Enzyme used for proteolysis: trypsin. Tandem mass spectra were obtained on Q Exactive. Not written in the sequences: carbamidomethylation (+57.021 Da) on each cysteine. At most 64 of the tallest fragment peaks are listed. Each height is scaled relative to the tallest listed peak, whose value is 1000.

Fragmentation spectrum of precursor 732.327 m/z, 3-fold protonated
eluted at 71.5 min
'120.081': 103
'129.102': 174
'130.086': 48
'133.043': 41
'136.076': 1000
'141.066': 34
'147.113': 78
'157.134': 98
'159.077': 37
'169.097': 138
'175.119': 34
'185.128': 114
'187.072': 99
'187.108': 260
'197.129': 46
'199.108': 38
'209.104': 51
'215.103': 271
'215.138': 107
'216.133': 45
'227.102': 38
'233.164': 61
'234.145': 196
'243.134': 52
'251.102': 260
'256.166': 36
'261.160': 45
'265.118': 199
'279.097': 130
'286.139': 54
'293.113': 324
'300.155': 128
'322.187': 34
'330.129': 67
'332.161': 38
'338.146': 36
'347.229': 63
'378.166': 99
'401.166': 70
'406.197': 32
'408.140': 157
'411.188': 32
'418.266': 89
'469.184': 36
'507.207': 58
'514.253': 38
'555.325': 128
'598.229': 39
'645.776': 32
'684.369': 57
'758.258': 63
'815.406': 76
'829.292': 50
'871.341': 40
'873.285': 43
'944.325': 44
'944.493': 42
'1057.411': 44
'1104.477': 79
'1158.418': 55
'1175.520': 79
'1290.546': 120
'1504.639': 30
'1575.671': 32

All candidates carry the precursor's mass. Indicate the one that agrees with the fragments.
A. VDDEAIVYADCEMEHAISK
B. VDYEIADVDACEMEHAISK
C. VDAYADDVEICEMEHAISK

VDYEIADVDACEMEHAISK (B). A count of matched b and y ions gives 12 for A, 16 for B and 10 for C.

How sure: high, 99%
Ion assignments: 147.113 is y1 | 234.145 is y2 | 347.229 is y3 | 418.266 is y4 | 555.325 is y5 | 684.369 is y6 | 815.406 is y7 | 1104.477 is y9 | 1175.520 is y10 | 1290.546 is y11 | 645.776 is y11^2+ | 1504.639 is y13 | 1575.671 is y14 | 215.103 is b2 | 378.166 is b3 | 507.207 is b4 | 129.102 is y1-H2O | 130.086 is y1-NH3 | 216.133 is y2-H2O | 187.108 is a2 | 157.134 is internal-IA-CO | 159.077 is internal-AD-CO | 185.128 is internal-IA | 187.072 is internal-AD | 209.104 is internal-HA | 215.138 is internal-EI-CO | 243.134 is internal-EI | 251.102 is internal-DY-CO | 265.118 is internal-YE-CO | 279.097 is internal-DY | 286.139 is internal-ADV | 293.113 is internal-YE | 300.155 is internal-IAD | 322.187 is internal-HAI | 330.129 is internal-DVD | 338.146 is internal-EHA | 401.166 is internal-ADVD | 406.197 is internal-YEI | 408.140 is internal-DYE | 469.184 is internal-MEHA | 133.043 is imm C(cam) | 136.076 is imm Y